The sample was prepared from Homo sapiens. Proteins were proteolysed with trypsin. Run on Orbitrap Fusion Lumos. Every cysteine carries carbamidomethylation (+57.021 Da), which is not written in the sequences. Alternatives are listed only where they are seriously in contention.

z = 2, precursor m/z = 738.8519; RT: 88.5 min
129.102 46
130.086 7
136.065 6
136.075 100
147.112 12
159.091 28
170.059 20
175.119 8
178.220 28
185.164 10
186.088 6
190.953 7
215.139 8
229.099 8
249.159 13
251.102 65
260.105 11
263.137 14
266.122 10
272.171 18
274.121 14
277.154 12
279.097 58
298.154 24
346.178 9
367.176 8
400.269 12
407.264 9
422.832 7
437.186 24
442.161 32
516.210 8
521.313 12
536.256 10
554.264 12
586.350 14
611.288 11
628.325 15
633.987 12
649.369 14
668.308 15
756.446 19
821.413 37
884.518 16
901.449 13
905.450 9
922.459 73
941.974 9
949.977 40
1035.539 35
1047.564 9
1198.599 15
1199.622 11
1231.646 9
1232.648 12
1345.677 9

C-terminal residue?
Lysine, i.e. K.

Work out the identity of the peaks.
{"147.112": "y1 +K", "407.264": "y3 +FL", "521.313": "y4 +N", "649.369": "y5 +Q", "821.413": "y7 +GD", "922.459": "y8 +T", "1035.539": "y9 +L", "1198.599": "y10 +Y", "279.097": "b2 +DY", "442.161": "b3 +Y", "129.102": "y1-H2O", "130.086": "y1-NH3", "905.450": "y8-NH3", "251.102": "a2", "215.139": "internal LT", "249.159": "internal YL-CO", "277.154": "internal YL", "136.075": "Imm-Y"}

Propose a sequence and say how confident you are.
{"DYYLTGDQNFLK": "secure, 99%"}

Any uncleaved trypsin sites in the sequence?
No.